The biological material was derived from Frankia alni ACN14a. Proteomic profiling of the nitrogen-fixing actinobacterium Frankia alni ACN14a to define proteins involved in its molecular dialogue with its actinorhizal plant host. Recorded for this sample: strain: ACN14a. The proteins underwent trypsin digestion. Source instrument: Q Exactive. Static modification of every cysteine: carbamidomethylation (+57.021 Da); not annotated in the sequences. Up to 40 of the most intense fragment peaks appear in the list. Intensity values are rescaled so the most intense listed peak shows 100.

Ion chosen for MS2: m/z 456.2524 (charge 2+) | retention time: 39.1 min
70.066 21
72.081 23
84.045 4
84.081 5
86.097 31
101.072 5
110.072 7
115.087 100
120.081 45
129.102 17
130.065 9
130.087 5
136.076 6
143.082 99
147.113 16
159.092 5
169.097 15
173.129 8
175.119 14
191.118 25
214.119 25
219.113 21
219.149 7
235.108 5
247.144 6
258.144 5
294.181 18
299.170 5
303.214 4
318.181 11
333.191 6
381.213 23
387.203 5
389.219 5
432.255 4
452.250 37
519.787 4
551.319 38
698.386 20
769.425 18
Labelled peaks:
72.081: imm(V)
84.081: imm(K-NH3)
115.087: a2
120.081: imm(F)
129.102: y1-H2O
130.087: y1-NH3
143.082: b2
147.113: y1
191.118: internal AF-CO
214.119: b3
219.113: internal AF
219.149: internal FV-CO
235.108: internal SF
247.144: internal FV
258.144: internal VAS
294.181: y2
318.181: internal AFV
381.213: y3
389.219: internal AAFV
452.250: y4
551.319: y5
698.386: y6
769.425: y7
Putative peptide: AAAFVASFK
Chance of being right: 0.99
PTMs: none; Calculated mass: 910.4913 Da; Precursor error: -1.1 ppm; Share of listed intensity explained: 79%; Cleavages seen: 7 of 8; Protein match: Branched-chain amino acid ABC transporter (FRAAL0725, Q0RSR2); Residues: 277-285; Observed mass: 910.490 Da; Stretches of unproven order: none